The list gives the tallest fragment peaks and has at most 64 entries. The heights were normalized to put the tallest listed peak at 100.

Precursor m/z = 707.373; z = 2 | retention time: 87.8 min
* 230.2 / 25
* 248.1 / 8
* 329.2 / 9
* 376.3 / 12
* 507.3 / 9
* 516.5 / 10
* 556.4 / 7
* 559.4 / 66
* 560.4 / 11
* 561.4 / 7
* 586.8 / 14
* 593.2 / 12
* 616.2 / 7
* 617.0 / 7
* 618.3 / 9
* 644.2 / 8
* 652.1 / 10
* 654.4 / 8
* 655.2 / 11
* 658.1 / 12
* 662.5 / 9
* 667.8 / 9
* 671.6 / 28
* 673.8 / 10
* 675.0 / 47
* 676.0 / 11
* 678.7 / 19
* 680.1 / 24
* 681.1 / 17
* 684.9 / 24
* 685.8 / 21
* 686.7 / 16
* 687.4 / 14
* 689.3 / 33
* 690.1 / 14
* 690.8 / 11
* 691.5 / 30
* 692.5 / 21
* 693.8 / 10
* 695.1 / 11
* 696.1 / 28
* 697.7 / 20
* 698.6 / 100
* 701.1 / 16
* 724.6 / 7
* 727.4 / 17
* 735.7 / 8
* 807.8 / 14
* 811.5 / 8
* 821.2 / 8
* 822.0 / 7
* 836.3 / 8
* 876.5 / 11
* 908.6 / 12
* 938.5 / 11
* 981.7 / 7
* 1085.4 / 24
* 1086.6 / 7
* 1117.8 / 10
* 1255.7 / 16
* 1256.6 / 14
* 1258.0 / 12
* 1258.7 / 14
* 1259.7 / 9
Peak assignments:
- y1, 376.3
- y3, 593.2
- y6, 938.5
- y7, 1085.4
- b1, 329.2
- b6, 981.7
- b3-H2O, 618.3
- parent-H2O++, 698.6
- y7 isotope, 1086.6
Best candidate: [TMT6plex]-VFC[Carbamidomethyl]NAC[Carbamidomethyl]GK[TMT6plex] - 90%
Chemical formula: C55[13C]8H102N14[15N]2O16S2
Bond coverage: 5 of 7
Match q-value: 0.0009
Protein match: Zinc finger protein basonuclin-2 (BNC2, Q6ZN30)
Protein positions: 441-448
Precursor neutral mass: 1412.731 Da

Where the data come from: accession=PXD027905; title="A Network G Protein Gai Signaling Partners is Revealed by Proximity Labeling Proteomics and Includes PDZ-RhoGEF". Source species: Homo sapiens. Proteins were subjected to digestion with trypsin. Setup: Orbitrap Fusion, CID. MS2 resolution: low (0.5 m/z tolerance).